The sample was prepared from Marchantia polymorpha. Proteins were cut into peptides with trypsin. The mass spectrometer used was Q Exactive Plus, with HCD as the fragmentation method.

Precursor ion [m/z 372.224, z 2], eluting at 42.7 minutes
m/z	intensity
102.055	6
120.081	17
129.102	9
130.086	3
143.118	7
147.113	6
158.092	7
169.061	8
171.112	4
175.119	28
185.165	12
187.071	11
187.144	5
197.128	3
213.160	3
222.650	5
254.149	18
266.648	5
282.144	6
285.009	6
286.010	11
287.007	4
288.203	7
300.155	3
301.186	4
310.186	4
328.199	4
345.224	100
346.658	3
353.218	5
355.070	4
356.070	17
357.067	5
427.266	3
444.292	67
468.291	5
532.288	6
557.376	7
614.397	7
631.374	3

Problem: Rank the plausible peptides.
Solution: EGIVGLR
Posterior probability: 99%

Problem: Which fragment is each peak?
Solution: 102.06 (a(1)+), 143.12 (int GI-CO), 158.09 (y(1)-NH3+), 169.06 (b(2)-H2O+), 171.11 (int GI), 175.12 (y(1)+), 185.17 (int IV-CO), 187.07 (b(2)+), 213.16 (int IV), 222.65 (y(4)++), 282.14 (b(3)-H2O+), 288.20 (y(2)+), 300.16 (b(3)+), 328.20 (y(3)-NH3+), 345.22 (y(3)+), 427.27 (y(4)-NH3+), 444.29 (y(4)+), 557.38 (y(5)+), 614.40 (y(6)+)

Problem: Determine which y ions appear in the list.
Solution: y1, y2, y3, y4, y5 and y6.